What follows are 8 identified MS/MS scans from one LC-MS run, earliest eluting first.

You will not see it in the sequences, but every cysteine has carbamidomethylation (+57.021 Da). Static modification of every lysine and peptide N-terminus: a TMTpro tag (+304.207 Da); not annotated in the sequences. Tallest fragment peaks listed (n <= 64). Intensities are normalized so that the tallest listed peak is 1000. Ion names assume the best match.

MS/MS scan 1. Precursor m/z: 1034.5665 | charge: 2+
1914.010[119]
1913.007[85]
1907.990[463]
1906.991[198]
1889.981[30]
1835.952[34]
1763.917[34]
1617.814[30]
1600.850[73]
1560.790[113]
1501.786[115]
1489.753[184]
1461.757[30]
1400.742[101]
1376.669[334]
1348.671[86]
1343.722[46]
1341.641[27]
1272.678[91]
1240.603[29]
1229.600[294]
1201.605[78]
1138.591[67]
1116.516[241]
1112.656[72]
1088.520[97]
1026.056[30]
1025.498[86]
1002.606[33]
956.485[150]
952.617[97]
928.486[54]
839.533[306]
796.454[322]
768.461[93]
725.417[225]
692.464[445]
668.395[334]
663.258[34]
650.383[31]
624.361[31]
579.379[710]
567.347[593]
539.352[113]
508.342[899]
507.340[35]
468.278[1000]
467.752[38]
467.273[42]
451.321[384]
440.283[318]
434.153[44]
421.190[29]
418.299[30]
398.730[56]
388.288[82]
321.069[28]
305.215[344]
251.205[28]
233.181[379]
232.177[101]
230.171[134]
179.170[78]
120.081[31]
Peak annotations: 451.321 (y1 +K); 508.342 (y2 +G); 579.379 (y3 +A); 692.464 (y4 +L); 839.533 (y5 +F); 952.617 (y6 +L); 1112.656 (y7 +C); 1272.678 (y8 +C); 1343.722 (y9 +A); 1400.742 (y10 +G); 1501.786 (y11 +T); 1600.850 (y12 +V); 468.278 (b1 +Y); 567.347 (b2 +V); 668.395 (b3 +T); 725.417 (b4 +G); 796.454 (b5 +A); 956.485 (b6 +C); 1116.516 (b7 +C); 1229.600 (b8 +L); 1376.669 (b9 +F); 1489.753 (b10 +L); 1560.790 (b11 +A); 1617.814 (b12 +G); 650.383 (b3-H2O); 440.283 (a1); 539.352 (a2); 768.461 (a5); 928.486 (a6); 1088.520 (a7); 1201.605 (a8); 1348.671 (a9); 1461.757 (a10); 1026.056 (parent-NH3^2+); 321.069 (int CC); 421.190 (int CLF); 434.153 (int CCL); 120.081 (imm. F); 305.215 (intact tag)
Best match: YVTGACCLFLAGK (99%)

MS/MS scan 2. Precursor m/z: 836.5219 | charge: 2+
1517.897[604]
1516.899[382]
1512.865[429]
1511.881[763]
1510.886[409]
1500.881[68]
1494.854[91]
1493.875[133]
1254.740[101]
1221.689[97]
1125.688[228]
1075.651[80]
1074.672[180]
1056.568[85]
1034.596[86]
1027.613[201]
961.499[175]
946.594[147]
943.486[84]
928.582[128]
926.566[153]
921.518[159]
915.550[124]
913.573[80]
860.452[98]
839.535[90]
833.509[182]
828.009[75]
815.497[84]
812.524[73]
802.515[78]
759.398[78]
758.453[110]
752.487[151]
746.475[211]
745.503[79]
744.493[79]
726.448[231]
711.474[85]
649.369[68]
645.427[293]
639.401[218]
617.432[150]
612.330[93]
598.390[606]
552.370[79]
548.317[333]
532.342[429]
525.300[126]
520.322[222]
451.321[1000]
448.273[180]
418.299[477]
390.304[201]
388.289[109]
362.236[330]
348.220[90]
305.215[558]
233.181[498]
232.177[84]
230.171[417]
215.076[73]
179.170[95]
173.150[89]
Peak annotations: 451.321 (y1 +K); 598.390 (y2 +F); 726.448 (y3 +Q); 839.535 (y4 +L); 926.566 (y5 +S); 1027.613 (y6 +T); 1254.740 (y8 +NI); 418.299 (b1 +L); 532.342 (b2 +N); 645.427 (b3 +I); 746.475 (b4 +T); 833.509 (b5 +S); 946.594 (b6 +L); 815.497 (b5-H2O); 928.582 (b6-H2O); 390.304 (a1); 617.432 (a3); 828.009 (parent-NH3^2+); 305.215 (intact tag)
Best match: LNITSLQFK (99%)

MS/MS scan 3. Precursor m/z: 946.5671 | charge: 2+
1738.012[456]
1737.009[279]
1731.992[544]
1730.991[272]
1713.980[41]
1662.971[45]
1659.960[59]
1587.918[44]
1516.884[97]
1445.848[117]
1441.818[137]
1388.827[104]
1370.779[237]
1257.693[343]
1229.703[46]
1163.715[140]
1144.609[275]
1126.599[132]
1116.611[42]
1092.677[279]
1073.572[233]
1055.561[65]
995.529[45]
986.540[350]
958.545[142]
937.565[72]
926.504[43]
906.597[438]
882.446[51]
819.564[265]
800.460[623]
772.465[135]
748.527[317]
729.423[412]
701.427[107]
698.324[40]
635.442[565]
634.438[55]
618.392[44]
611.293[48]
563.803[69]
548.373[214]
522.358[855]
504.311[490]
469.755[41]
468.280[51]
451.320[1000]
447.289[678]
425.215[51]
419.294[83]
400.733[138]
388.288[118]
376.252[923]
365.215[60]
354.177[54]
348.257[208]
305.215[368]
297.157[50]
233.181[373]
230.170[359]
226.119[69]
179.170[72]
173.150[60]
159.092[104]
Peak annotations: 451.320 (y1 +K); 522.358 (y2 +A); 635.442 (y3 +L); 748.527 (y4 +L); 819.564 (y5 +A); 906.597 (y6 +S); 1092.677 (y7 +W); 1163.715 (y8 +A); 1388.827 (y10 +PQ); 1445.848 (y11 +G); 1516.884 (y12 +A); 376.252 (b1 +A); 447.289 (b2 +A); 504.311 (b3 +G); 729.423 (b5 +PQ); 800.460 (b6 +A); 986.540 (b7 +W); 1073.572 (b8 +S); 1144.609 (b9 +A); 1257.693 (b10 +L); 1370.779 (b11 +L); 1441.818 (b12 +A); 1055.561 (b8-H2O); 1126.599 (b9-H2O); 348.257 (a1); 419.294 (a2); 701.427 (a5); 772.465 (a6); 958.545 (a7); 1116.611 (a9); 1229.703 (a10); 937.565 (parent-H2O^2+); 226.119 (int PQ); 297.157 (int PQA); 354.177 (int AGPQ); 159.092 (imm. W); 305.215 (intact tag)
Best match: AAGPQAWSALLAK (99%)

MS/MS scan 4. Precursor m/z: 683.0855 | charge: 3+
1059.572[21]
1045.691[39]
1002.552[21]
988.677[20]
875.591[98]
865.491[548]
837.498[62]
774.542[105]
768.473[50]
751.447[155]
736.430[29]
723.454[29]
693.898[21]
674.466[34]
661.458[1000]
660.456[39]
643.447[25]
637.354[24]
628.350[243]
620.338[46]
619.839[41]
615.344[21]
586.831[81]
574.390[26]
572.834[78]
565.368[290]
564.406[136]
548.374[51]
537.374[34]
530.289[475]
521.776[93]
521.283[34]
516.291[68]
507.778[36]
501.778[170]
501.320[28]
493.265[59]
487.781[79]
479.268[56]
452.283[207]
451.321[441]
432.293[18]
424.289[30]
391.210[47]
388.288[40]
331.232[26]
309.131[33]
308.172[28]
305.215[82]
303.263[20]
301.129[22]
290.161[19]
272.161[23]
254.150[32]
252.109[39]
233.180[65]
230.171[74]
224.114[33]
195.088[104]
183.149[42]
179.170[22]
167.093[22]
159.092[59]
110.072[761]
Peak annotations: 451.321 (y1 +K); 564.406 (y2 +L); 661.458 (y3 +P); 331.232 (y3^2+); 774.542 (y4 +L); 875.591 (y5 +T); 988.677 (y6 +I); 1045.691 (y7 +G); 452.283 (b1 +F); 565.368 (b2 +I); 751.447 (b3 +W); 865.491 (b4 +N); 1002.552 (b5 +H); 501.778 (b5^2+); 1059.572 (b6 +G); 530.289 (b6^2+); 586.831 (b7^2+ +I); 637.354 (b8^2+ +T); 693.898 (b9^2+ +L); 643.447 (y3-H2O); 493.265 (b5-NH3^2+); 521.283 (b6-H2O^2+); 521.776 (b6-NH3^2+); 628.350 (b8-H2O^2+); 424.289 (a1); 537.374 (a2); 723.454 (a3); 837.498 (a4); 167.093 (int HG-CO); 195.088 (int HG); 224.114 (int NH-CO); 252.109 (int NH); 254.150 (int GIT-H2O); 272.161 (int GIT); 301.129 (int WN); 308.172 (int HGI); 309.131 (int NHG); 110.072 (imm. H); 159.092 (imm. W); 305.215 (intact tag)
Best match: FIWNHGITLPLK (99%)

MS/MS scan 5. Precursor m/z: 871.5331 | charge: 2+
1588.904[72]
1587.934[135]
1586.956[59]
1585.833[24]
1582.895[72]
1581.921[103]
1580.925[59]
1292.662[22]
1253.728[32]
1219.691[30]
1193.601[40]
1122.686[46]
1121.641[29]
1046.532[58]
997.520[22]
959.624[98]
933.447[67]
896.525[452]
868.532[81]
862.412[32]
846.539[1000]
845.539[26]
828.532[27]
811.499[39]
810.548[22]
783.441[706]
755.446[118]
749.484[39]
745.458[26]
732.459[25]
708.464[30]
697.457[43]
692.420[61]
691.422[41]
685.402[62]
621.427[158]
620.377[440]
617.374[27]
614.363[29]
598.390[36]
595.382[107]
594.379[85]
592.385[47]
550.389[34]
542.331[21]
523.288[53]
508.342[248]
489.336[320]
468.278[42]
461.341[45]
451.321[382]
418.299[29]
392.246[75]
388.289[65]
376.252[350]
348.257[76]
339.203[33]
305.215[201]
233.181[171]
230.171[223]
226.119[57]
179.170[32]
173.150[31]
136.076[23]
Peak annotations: 451.321 (y1 +K); 508.342 (y2 +G); 621.427 (y3 +L); 749.484 (y4 +Q); 846.539 (y5 +P); 959.624 (y6 +I); 1122.686 (y7 +Y); 1253.728 (y8 +M); 376.252 (b1 +A); 489.336 (b2 +L); 620.377 (b3 +M); 783.441 (b4 +Y); 896.525 (b5 +I); 1121.641 (b7 +PQ); 732.459 (y4-NH3); 348.257 (a1); 461.341 (a2); 592.385 (a3); 755.446 (a4); 868.532 (a5); 226.119 (int PQ); 339.203 (int IPQ); 136.076 (imm. Y); 305.215 (intact tag)
Best match: ALMYIPQLGK (99%)
Likely co-fragmented peptide: YSCFALFVK, 2+, precursor 871.99. Ions: 550.389 (y2); 697.457 (y3); 810.548 (y4); 862.412 (b4); 933.447 (b5); 1046.532 (b6); 1193.601 (b7); 1292.662 (b8)

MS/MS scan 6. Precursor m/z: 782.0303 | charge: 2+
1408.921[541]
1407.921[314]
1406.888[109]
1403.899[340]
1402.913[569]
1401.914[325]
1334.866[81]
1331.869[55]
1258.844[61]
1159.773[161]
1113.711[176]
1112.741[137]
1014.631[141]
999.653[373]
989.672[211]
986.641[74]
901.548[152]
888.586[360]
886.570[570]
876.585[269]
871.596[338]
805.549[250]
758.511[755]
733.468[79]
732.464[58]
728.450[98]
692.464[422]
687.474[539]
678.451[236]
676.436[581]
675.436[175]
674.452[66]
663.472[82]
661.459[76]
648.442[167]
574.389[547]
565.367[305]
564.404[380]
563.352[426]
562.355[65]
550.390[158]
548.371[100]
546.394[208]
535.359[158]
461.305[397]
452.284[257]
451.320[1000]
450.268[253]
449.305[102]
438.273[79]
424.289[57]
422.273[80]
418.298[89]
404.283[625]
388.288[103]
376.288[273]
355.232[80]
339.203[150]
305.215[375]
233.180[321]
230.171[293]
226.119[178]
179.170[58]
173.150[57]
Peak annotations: 451.320 (y1 +K); 564.404 (y2 +L); 692.464 (y3 +Q); 805.549 (y4 +I); 876.585 (y5 +A); 989.672 (y6 +L); 1159.773 (y8 +GI); 404.283 (b1 +V); 461.305 (b2 +G); 574.389 (b3 +I); 687.474 (b4 +L); 758.511 (b5 +A); 871.596 (b6 +I); 999.653 (b7 +Q); 1112.741 (b8 +L); 674.452 (y3-H2O); 675.436 (y3-NH3); 376.288 (a1); 546.394 (a3); 355.232 (int IQL); 305.215 (intact tag)
Best match: VGILAIQLK (99%)

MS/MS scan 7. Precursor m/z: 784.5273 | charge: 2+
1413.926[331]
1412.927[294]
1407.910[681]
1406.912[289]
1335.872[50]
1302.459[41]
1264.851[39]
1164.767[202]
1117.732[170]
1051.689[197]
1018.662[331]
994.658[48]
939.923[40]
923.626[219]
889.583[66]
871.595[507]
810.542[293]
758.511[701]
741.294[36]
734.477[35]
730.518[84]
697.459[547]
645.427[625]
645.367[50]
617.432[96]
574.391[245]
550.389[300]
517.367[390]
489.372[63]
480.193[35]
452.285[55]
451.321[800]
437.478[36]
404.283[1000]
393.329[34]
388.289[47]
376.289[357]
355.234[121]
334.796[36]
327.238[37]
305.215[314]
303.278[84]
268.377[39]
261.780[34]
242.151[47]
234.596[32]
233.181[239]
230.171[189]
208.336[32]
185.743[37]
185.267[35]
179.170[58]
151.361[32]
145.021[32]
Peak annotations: 451.321 (y1 +K); 550.389 (y2 +V); 697.459 (y3 +F); 810.542 (y4 +L); 923.626 (y5 +L); 994.658 (y6 +A); 1051.689 (y7 +G); 1164.767 (y8 +L); 404.283 (b1 +V); 517.367 (b2 +L); 574.391 (b3 +G); 645.427 (b4 +A); 758.511 (b5 +L); 871.595 (b6 +L); 1018.662 (b7 +F); 1117.732 (b8 +V); 376.289 (a1); 489.372 (a2); 617.432 (a4); 730.518 (a5); 242.151 (int LGA); 355.234 (int LGAL); 305.215 (intact tag)
Best match: VLGALLFVK (99%)

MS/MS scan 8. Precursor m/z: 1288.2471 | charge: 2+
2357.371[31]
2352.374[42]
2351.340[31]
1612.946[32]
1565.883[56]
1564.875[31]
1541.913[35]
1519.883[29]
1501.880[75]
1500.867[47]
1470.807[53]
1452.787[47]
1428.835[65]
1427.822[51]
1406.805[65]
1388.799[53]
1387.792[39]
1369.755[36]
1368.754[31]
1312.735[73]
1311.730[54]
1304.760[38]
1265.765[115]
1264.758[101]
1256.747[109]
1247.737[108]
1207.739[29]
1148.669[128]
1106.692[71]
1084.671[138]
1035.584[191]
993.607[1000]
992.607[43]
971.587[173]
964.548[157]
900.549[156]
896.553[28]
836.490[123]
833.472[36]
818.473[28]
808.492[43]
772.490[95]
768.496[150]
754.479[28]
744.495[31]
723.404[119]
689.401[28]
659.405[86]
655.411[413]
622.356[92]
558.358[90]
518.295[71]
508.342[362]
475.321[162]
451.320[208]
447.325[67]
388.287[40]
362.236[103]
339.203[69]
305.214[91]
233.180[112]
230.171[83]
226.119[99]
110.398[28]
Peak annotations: 451.320 (y1 +K); 508.342 (y2 +G); 655.411 (y3 +F); 768.496 (y4 +I); 896.553 (y5 +Q); 993.607 (y6 +P); 1106.692 (y7 +I); 1207.739 (y8 +T); 1264.758 (y9 +G); 1427.822 (y10 +Y); 362.236 (b1 +G); 475.321 (b2 +L); 622.356 (b3 +M[Oxidation]); 723.404 (b4 +T); 836.490 (b5 +L); 964.548 (b6 +Q); 1035.584 (b7 +A); 1148.669 (b8 +L); 1311.730 (b9 +Y); 1368.754 (b10 +G); 1247.737 (y9-NH3); 558.358 (b3-CH4SO); 659.405 (b4-CH4SO); 772.490 (b5-CH4SO); 818.473 (b5-H2O); 900.549 (b6-CH4SO); 971.587 (b7-CH4SO); 1084.671 (b8-CH4SO); 1304.760 (b10-CH4SO); 1452.787 (b11-NH3); 1564.875 (b12-H2O); 447.325 (a2); 808.492 (a5); 226.119 (int PQ); 339.203 (int IPQ); 305.214 (intact tag); 1265.765 (y9 13C); 1312.735 (b9 13C); 1369.755 (b10 13C); 1428.835 (y10 13C); 1565.883 (b12-H2O 13C)
Best match: GLM[Oxidation]TLQALYGTIPQIFGK (99%)

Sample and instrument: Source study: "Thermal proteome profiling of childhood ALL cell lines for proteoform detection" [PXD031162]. Sample species: Homo sapiens. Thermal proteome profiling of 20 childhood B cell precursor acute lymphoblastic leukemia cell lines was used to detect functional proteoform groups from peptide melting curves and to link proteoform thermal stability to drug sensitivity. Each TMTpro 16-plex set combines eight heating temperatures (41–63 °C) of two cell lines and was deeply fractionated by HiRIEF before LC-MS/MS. Conditions of this sample: material: cells; health: childhood B cell precursor acute lymphoblastic leukemia; extract: soluble protein after heat treatment; fraction: 56. Digestion of the proteins employed trypsin. These are HCD spectra acquired on Q Exactive HF.